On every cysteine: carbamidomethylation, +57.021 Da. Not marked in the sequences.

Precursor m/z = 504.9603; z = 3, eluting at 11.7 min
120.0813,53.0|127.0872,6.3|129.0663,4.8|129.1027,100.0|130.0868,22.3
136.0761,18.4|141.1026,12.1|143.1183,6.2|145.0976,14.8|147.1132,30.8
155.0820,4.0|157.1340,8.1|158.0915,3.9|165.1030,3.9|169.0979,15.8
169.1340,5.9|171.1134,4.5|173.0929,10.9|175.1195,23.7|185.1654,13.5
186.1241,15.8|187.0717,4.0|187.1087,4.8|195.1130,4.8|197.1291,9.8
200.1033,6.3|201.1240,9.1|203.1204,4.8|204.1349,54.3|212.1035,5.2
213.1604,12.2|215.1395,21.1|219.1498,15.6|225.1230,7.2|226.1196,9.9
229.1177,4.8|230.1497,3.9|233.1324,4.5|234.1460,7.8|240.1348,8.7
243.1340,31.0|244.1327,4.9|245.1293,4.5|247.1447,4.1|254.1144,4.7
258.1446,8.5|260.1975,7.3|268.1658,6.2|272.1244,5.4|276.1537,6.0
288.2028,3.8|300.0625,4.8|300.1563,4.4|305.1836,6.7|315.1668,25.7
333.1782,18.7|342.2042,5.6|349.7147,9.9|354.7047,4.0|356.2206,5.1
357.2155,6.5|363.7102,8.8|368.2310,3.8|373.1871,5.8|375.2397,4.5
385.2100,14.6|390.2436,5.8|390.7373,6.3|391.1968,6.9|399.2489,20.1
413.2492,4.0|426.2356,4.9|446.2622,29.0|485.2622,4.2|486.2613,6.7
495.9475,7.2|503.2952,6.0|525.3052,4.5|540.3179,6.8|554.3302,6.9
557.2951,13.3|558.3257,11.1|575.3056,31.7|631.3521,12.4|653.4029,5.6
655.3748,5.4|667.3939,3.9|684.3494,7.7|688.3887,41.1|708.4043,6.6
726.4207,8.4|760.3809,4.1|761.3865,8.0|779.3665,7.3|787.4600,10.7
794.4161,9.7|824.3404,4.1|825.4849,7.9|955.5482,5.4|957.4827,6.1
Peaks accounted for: y1-H2O+ 129.10, y1-NH3+ 130.09, a2+ 145.10, y1+ 147.11, b2-H2O+ 155.08, b2+ 173.09, y2-H2O+ 186.12, y2-NH3+ 187.11, y2+ 204.13, int. PAV 268.17, int. LEG 300.16, y3-H2O+ 315.17, y3+ 333.18, int. VLE 342.20, b7-H2O++ 354.70, int. LEL 356.22, b7++ 363.71, b8++ 413.25, int. KEPA 426.24, y4+ 446.26, int. LELE 485.26, b10-H2O++ 525.31, b5-H2O+ 540.32, y5-H2O+ 557.30, b5+ 558.33, y5+ 575.31, b6+ 655.37, y6+ 688.39, b7-H2O+ 708.40, b7+ 726.42, y7+ 787.46, b8+ 825.48, y9+ 955.55
First choice: ATKKEPAVLELEGK
Match probability: 0.99
Theoretical neutral mass: 1511.8559 Da
Matched intensity: 47%
Cleavages seen: 10 of 13
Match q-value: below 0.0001
From protein: Adenylyl cyclase-associated protein 1 (CAP1, Q01518)
Location: 314-327
Neutral mass: 1511.859 Da
Stretches of unproven order: A1-T2, K3-E5
Probably mixed in: VPNDKYYGAQTVR (3+, m/z 504.26): y1+ 175.12, b2+ 197.13, y4+ 503.30, y6+ 631.35, y7+ 794.42, y8+ 957.48

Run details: The sample originates from Homo sapiens. The sample: strain: Panc-1; material: pancreatic ductal adenocarcinoma cells; treatment: pull-down with bait Flag-PAI-1; extract: anti-Flag immunoprecipitate. Digestion protease: trypsin. Fragmentation was carried out by HCD, with Q Exactive Plus as the instrument.